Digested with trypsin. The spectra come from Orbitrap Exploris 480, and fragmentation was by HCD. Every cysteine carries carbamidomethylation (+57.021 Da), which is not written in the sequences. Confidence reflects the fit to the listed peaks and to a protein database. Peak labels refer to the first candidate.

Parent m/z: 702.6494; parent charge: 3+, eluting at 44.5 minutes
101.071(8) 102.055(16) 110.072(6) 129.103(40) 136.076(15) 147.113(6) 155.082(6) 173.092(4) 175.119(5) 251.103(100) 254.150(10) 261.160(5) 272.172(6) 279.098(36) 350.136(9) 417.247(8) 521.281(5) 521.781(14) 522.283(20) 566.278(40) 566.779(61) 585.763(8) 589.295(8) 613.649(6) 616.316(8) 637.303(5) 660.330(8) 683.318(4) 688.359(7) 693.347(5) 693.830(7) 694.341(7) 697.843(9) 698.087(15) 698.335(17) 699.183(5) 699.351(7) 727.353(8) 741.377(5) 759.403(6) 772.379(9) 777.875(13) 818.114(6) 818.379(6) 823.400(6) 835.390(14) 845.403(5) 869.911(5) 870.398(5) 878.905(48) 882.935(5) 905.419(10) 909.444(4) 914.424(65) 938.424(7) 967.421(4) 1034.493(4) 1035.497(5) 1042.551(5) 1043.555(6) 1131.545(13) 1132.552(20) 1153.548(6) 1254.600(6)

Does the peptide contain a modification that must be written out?
Nope.

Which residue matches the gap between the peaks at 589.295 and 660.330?
The gap comes to 71.035. The residue that fits is alanine (A), residue mass 71.037.

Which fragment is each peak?
101.071 imm Q; 129.103 y1-H2O; 136.076 imm Y; 147.113 y1; 155.082 int(TA-H2O); 173.092 int(TA); 251.103 a2; 279.098 b2; 350.136 b3; 417.247 y4; 589.295 y6; 660.330 y7; 683.318 y13-NH3²⁺; 727.353 y14²⁺; 777.875 y15²⁺; 823.400 y8; 835.390 y16²⁺; 870.398 y17-NH3²⁺; 878.905 y17²⁺; 905.419 y18-H2O²⁺; 914.424 y18²⁺; 938.424 y9; 1153.548 y11; 1254.600 y12

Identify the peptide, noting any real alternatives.
DYASDTAQTSKDYAGDAAQK [near certain]

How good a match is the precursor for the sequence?
The calculated value is m/z 702.6468, and the resulting error is +3.7 ppm.

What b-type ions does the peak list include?
b2 and b3.

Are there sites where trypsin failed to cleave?
Missed cleavages: 1; C-terminal to K11.

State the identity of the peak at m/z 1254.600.
The signal at m/z 1254.600 corresponds to y12, namely the last 12 residues (TSKDYAGDAAQK), charge 1+.